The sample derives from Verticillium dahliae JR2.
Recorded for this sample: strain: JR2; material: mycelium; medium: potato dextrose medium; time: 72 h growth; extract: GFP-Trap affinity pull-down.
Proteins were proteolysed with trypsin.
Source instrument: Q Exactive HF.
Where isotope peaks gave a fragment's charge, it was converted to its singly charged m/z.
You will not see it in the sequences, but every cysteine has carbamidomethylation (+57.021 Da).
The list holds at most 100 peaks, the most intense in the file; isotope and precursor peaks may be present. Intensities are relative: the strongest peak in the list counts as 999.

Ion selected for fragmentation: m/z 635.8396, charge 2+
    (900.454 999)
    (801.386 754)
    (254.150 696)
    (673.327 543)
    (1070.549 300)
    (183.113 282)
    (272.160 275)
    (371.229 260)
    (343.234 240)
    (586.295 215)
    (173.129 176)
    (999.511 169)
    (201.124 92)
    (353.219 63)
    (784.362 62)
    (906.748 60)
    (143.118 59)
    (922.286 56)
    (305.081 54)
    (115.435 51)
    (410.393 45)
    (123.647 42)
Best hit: VTAVVQSPQGER [high]
Calculated mass: 1269.6677 Da
Share of listed intensity explained: 85%
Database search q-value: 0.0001
Taxon: Verticillium dahliae
Assignments: 173.129 a2, 183.113 b2-H2O, 201.124 b2, 254.150 b3-H2O, 272.160 b3, 343.234 a4, 353.219 b4-H2O, 371.229 b4, 586.295 y5, 673.327 y6, 784.362 y7-NH3, 801.386 y7, 900.454 y8